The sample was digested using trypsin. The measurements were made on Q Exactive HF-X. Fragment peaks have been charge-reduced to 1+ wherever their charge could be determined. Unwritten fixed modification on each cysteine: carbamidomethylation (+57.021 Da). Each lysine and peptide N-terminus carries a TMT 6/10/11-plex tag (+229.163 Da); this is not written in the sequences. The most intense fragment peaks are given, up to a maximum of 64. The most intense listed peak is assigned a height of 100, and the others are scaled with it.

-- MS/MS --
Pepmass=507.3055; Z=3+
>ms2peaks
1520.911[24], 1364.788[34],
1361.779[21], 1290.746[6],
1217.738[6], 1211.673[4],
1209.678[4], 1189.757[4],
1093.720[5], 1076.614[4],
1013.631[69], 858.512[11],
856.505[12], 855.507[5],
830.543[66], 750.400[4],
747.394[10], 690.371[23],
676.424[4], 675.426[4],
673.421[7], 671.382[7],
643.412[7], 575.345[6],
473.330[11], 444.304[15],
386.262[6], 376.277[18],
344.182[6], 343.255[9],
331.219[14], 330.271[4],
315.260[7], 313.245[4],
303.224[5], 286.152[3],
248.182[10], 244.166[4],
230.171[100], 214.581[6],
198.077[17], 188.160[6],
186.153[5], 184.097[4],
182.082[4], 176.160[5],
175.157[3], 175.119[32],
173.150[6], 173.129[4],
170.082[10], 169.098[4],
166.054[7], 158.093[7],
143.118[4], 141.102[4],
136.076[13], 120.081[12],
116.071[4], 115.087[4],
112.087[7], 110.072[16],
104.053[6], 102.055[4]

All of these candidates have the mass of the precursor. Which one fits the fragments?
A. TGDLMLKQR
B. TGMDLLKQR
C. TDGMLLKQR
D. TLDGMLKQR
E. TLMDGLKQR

Pick E, TLMDGLKQR. Ion types: b and y; matched: 4 for A, 4 for B, 4 for C, 6 for D and 9 for E.

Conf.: 99%
Peak assignments: 175.12 y1; 830.54 y5; 1076.61 y7; 331.22 b1; 444.30 b2; 575.35 b3; 690.37 b4; 747.39 b5; 1217.74 b7; 158.09 y1-NH3; 286.15 y2-NH3; 643.41 y3-NH3; 303.22 a1; 104.05 imm M; 112.09 imm R-NH3; 230.17 intact tag